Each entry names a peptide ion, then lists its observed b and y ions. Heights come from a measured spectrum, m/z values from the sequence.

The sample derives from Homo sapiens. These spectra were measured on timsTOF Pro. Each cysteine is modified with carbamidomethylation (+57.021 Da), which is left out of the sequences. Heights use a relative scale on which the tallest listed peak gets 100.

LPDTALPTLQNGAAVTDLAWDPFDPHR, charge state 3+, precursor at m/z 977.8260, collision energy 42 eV
326.171 | 27% b3
384.693 | 27% y6++
409.231 | 39% y3
427.219 | 25% b4
498.256 | 52% b5
524.258 | 20% y4
535.246 | 4% y8++
570.765 | 37% y9++
611.340 | 100% b6
627.307 | 10% y10++
671.326 | 25% y5
708.393 | 19% b7
735.344 | 22% y12++
768.379 | 62% y6
784.878 | 29% y13++
809.440 | 19% b8
820.397 | 17% y14++
855.915 | 10% y15++
883.406 | 29% y7
884.426 | 17% y16++
922.524 | 21% b9
941.448 | 22% y17++
1005.477 | 4% y18++
1050.583 | 22% b10
1069.485 | 22% y8
1140.522 | 17% y9
1161.069 | 26% y21++
1164.626 | 9% b11
1217.611 | 30% y22++
1253.130 | 24% y23++
1253.606 | 17% y10
1292.684 | 11% b13
1361.167 | 10% y25++
1363.722 | 16% b14
1368.633 | 8% y11
1409.693 | 17% y26++
1462.790 | 13% b15
1469.681 | 4% y12

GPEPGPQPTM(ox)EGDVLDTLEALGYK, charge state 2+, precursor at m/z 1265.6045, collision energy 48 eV
367.198 | 86% y3
551.319 | 48% y5
663.310 | 98% b7
793.445 | 41% y7
894.493 | 100% y8
1008.445 | 62% b10
1009.520 | 49% y9
1122.604 | 63% y10
1309.536 | 83% b13

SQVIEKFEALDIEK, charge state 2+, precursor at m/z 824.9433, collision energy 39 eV
216.098 | 15% b2
276.155 | 17% y2
315.166 | 31% b3
389.239 | 22% y3
428.250 | 38% b4
504.266 | 12% y4
557.293 | 10% b5
617.350 | 100% y5
685.388 | 5% b6
688.388 | 30% y6
817.430 | 29% y7
961.499 | 15% b8
964.499 | 21% y8
1032.536 | 4% b9
1092.594 | 19% y9
1145.620 | 18% b10
1221.636 | 8% y10
1260.647 | 16% b11
1334.720 | 15% y11
1373.731 | 4% b12
1433.789 | 23% y12

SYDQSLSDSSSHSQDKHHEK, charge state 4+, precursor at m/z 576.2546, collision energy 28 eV
366.130 | 58% b3
413.214 | 64% y3
550.273 | 51% y4
616.792 | 100% y10++
660.308 | 86% y11++
678.368 | 71% y5
761.337 | 87% y13++
793.395 | 36% y6
804.854 | 29% y14++
861.396 | 52% y15++
904.912 | 57% y16++

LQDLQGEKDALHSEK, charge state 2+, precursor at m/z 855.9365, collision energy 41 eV
242.150 | 31% b2
276.155 | 35% y2
357.177 | 100% b3
363.187 | 39% y3
470.261 | 40% b4
500.246 | 33% y4
598.320 | 22% b5
613.330 | 14% y5
655.341 | 13% b6
684.367 | 28% y6
784.384 | 6% b7
799.394 | 30% y7
927.489 | 55% y8
1027.505 | 31% b9
1056.532 | 21% y9
1098.543 | 6% b10
1113.553 | 33% y10
1241.612 | 8% y11
1348.686 | 34% b12
1354.696 | 34% y12
1469.723 | 21% y13

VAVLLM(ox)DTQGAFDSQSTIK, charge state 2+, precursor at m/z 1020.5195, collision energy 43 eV
270.181 | 76% b3
383.265 | 92% b4
496.349 | 85% b5
576.335 | 100% y5
643.385 | 63% b6
663.367 | 48% y6
758.412 | 27% b7
778.394 | 61% y7
859.459 | 23% b8
925.463 | 83% y8
987.518 | 52% b9
996.500 | 43% y9
1044.539 | 22% b10
1053.521 | 50% y10
1115.577 | 45% b11
1181.580 | 36% y11
1397.654 | 33% y13
1544.690 | 13% y14

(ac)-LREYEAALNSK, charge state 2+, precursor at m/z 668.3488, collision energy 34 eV
234.145 | 44% y2
348.188 | 65% y3
441.246 | 29% b3
461.272 | 23% y4
532.309 | 12% y5
603.346 | 21% y6
604.309 | 22% b4
732.389 | 23% y7
733.352 | 44% b5
804.389 | 65% b6
875.426 | 100% b7
895.452 | 6% y8
988.510 | 54% b8
1024.495 | 5% y9
1102.553 | 12% b9
1189.585 | 5% b10